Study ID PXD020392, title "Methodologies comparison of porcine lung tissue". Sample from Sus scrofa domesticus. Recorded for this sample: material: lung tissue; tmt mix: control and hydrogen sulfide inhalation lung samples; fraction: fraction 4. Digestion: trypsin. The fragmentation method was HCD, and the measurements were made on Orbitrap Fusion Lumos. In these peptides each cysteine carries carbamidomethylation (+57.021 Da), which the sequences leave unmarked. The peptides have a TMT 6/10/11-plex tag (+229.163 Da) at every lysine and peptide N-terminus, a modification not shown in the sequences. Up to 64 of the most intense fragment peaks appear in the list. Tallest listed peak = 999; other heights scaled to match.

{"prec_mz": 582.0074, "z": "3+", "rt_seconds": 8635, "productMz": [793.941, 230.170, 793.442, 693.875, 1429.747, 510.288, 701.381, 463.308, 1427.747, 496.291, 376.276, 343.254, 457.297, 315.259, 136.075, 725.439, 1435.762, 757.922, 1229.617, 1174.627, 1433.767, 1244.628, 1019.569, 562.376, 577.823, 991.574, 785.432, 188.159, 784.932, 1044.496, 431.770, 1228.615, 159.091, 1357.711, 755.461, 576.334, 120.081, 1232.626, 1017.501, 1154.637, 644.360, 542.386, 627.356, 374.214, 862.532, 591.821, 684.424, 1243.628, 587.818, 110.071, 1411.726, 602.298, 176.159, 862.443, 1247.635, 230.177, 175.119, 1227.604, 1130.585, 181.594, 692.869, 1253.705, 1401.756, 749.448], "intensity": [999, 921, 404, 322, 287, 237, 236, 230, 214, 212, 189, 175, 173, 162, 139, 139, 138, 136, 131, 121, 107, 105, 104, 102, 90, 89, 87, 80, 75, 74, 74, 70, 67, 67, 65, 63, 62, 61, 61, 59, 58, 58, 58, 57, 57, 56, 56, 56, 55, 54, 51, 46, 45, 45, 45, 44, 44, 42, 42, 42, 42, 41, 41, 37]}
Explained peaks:
y1 +K	376.276
y2 +S	463.308
y3 +V	562.376
y4 +Y	725.439
y9	1174.627
y9 2+	587.818
y10 2+ +I	644.360
y11 +N	1401.756
y11 2+	701.381
b1 +I	343.254
b2 +N	457.297
b5 +IGG	684.424
b6 +A	755.461
b8 +LE[Cation:Na]	1019.569
y11-NH3 2+	692.869
a1	315.259
a3	542.386
a8	991.574
prec-NH3 3+	576.334
imm Y	136.075
intact tag	230.170
Sequence: INIGGALEYVSK with a sodium ion in place of a proton (+21.982 Da) (unlocalised)
How sure: 0.90
Also possible: none